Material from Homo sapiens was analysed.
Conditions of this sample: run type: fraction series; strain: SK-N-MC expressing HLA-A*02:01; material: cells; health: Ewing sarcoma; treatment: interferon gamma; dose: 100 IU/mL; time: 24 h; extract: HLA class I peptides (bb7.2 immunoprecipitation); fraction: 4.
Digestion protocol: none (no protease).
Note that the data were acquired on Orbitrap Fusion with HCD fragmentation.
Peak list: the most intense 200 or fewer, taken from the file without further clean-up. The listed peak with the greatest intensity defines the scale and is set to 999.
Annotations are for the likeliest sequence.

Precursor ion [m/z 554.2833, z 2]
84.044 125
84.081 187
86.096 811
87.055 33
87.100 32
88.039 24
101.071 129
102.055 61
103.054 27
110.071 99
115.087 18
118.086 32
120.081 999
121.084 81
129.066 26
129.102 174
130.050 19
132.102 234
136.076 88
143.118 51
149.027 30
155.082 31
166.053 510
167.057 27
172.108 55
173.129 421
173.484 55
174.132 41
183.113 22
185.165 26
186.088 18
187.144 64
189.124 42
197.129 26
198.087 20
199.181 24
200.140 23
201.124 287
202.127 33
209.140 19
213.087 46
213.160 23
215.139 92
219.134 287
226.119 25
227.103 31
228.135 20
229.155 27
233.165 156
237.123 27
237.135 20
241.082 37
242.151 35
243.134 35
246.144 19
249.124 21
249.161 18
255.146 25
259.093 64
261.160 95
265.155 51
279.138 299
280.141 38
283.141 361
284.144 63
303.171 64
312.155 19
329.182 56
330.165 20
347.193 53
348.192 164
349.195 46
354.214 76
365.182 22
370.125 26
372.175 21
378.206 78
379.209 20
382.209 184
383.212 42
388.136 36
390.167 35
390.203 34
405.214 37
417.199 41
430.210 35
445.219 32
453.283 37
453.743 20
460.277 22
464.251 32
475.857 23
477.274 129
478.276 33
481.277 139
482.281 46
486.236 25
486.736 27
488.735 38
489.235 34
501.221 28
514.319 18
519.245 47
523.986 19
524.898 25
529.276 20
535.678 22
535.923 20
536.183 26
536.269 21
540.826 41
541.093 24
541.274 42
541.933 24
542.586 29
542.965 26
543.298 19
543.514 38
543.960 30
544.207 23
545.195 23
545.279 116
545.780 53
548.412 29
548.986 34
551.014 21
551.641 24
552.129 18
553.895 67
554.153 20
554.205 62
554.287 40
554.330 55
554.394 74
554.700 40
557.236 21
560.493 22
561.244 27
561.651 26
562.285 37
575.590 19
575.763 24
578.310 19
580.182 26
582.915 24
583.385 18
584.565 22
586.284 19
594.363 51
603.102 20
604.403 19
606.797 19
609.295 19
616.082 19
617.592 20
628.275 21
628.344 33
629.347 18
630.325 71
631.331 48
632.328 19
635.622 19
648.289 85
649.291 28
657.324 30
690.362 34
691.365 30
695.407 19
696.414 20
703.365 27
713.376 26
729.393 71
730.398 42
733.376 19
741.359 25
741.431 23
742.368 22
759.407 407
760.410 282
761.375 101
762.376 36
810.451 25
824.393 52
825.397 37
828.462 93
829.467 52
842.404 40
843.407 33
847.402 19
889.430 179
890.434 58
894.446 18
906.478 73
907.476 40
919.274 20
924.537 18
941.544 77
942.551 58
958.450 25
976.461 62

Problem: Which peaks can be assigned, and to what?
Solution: {"132.102": "y1 +L", "219.134": "y2 +S", "347.193": "y3 +Q", "460.277": "y4 +I", "847.402": "y7 +EEE", "261.160": "b2 +FL", "390.203": "b3 +E", "519.245": "b4 +E", "648.289": "b5 +E", "761.375": "b6 +I", "889.430": "b7 +Q", "976.461": "b8 +S", "201.124": "y2-H2O", "329.182": "y3-H2O", "330.165": "y3-NH3", "958.450": "b8-H2O", "233.165": "a2", "733.376": "a6", "545.279": "precursor-H2O++", "370.125": "EEE-H2O internal", "372.175": "LEE internal", "388.136": "EEE internal", "501.221": "LEEE internal", "84.044": "imm(E-H2O)", "86.096": "imm(L/I)", "101.071": "imm(Q)", "102.055": "imm(E)", "120.081": "imm(F)", "87.100": "imm(L/I) 13C", "121.084": "imm(F) 13C", "202.127": "y2-H2O 13C", "545.780": "precursor-H2O++ 13C", "649.291": "b5 13C", "762.376": "b6 13C", "890.434": "b7 13C"}

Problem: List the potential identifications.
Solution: FLEEEIQSL 0.99
Probable co-eluting peptide: SLFPGQVVIM[Oxidation]/2 at m/z 553.80, with y1 166.053, y2 279.138, b3 348.192, y3 378.206, y4 477.274, b6 630.325, b7 729.393, y7 759.407, b8 828.462, y8 906.478, b9 941.544